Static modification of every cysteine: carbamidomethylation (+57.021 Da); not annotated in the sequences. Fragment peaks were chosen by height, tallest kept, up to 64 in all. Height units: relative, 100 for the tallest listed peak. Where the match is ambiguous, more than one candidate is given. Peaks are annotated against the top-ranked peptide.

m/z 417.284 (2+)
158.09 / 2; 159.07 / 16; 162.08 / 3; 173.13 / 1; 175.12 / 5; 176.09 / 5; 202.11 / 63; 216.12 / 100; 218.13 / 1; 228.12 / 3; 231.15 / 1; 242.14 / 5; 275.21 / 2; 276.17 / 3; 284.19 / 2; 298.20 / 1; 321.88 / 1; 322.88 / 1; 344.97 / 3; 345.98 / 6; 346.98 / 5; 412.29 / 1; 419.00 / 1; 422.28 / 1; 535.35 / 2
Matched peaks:
275.21	y2
422.28	y3
535.35	y4
412.29	b4
Peptide candidates:
#1 IGKIFKK (90%)
Modified residues: none
Chemical formula: C41H72N10O8
Monoisotopic mass: 832.5535 Da
Explained intensity: 2%
Cleavages seen: 3 of 6
Precursor neutral mass: 832.553 Da

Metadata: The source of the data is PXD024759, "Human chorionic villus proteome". The material is from Homo sapiens. Sample details: material: chorionic villus. Enzyme: trypsin. The experiment used Q Exactive as its mass spectrometer.